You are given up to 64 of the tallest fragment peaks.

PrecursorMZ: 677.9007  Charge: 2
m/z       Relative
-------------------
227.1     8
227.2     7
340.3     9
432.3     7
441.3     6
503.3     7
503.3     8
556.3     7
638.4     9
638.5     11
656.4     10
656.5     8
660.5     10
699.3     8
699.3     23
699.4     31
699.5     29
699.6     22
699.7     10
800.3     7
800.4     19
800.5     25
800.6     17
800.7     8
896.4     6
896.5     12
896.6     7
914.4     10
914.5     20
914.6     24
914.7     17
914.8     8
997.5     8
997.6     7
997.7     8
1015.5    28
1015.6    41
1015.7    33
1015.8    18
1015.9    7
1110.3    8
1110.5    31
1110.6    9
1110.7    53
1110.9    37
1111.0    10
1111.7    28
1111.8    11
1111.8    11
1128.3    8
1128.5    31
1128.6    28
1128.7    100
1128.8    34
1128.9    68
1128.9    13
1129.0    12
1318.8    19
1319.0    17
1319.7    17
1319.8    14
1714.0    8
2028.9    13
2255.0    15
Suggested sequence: IILTNTPVAGVEK
P(correct): 99%
Mods: none; Elemental formula: C61H107N15O19; Theoretical neutral mass: 1353.7868 Da; Precursor mass error: +0.1 ppm; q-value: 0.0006; Protein match: Metallo-beta-lactamase superfamily protein (TS59_0332, A0AAE2EJF7); Position in protein: 322-334; Precursor neutral mass: 1353.787 Da
Interpreted peaks: 227.1 b2, 340.3 b3, 432.3 y4, 441.3 b4, 503.3 y5, 638.5 b6-H2O, 656.4 b6, 699.4 y7, 800.5 y8, 896.5 y9-H2O, 914.6 y9, 997.7 y10-H2O, 1015.6 y10, 1110.6 y11-H2O, 1128.7 y11

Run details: The study's record names Mycoplasmoides genitalium G37 and Mycoplasma mycoides subsp. capri str. GM12. The sample: strain: JCVI-Syn3A; material: membrane-enriched cell fraction; genotype: synthetic minimal genome; medium: SP4 medium with 3 mg/mL maltose; time: stationary phase; extract: trypsin/Lys-C digest, C18 cleanup. Proteolytic enzyme: trypsin. The instrument in this experiment was LTQ Orbitrap Velos Pro. Fragment tolerance: 0.5 m/z.